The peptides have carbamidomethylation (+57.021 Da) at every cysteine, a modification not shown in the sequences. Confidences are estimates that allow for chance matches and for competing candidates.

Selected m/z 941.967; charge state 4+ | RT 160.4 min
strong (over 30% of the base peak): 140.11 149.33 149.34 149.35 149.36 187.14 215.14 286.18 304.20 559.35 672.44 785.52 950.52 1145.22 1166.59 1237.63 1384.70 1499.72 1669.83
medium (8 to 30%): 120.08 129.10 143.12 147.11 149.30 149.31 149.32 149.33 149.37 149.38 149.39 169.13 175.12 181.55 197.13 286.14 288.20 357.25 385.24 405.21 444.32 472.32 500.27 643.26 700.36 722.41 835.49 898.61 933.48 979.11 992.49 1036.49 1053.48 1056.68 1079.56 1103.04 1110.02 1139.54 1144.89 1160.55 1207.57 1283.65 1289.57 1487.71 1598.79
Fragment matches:
mz,ion
175.12,y1 +R
288.20,y2 +I
472.32,y3 +K(prop)
559.35,y4 +S
672.44,y5 +I
785.52,y6 +L
898.61,y7 +L
1056.68,y9 +GT
1289.57,b25^2
120.08,Imm-F
Top candidate: KEAESCDCLQGFQLTHSLGGGTGSGMGTLLISK(prop)IR (20%); else KEAESCDCLQGFQLTHSLGGGTGSGMGTLLLSK(prop)IR (20%); else other (60%)

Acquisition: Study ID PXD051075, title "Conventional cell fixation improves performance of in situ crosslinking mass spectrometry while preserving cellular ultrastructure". Species listed for the study: Escherichia coli and Homo sapiens. Sample conditions: strain: A549; material: cells; treatment: 4% formaldehyde fixation; dose: 1 mM labeling reagent; time: 30 min labeling; medium: Ham's F-12K with 10% FBS. Proteolytic enzyme: trypsin. Data were collected with HCD fragmentation on Orbitrap Eclipse.